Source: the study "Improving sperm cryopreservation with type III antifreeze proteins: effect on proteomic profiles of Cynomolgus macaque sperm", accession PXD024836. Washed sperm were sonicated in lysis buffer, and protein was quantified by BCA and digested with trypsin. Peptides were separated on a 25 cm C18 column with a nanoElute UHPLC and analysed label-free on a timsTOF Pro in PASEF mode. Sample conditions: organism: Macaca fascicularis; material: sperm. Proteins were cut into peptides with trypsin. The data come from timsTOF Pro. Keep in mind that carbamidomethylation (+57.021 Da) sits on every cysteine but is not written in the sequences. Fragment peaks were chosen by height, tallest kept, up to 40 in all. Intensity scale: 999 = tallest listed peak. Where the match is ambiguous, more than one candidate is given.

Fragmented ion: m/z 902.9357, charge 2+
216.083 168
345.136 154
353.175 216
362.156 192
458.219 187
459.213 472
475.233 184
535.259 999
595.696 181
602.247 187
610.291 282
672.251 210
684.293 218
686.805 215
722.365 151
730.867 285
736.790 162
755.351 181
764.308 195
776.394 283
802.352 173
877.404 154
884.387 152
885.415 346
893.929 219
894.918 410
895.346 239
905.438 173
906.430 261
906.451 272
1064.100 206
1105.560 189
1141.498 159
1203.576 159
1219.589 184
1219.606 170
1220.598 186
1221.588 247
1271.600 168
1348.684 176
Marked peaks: 535.259 = y4 | 776.394 = y6 | 905.438 = y7 | 1105.560 = y9 | 1219.606 = y10 | 610.291 = y10²⁺ | 730.867 = y12²⁺ | 345.136 = b3 | 458.219 = b4 | 722.365 = y12-NH3²⁺ | 893.929 = precursor-H2O²⁺
Proposed sequence: SQELQNTVEQISLCR (0.99)
Molecular formula: C73H125N23O28S
Calculated monoisotopic mass: 1803.8785 Da
Intensity explained: 33%
Bond coverage: 7 of 14
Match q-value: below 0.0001
Measured neutral mass: 1803.857 Da
Order taken from the database: S1-E3, T7-V8, Q10-I11, S12-R15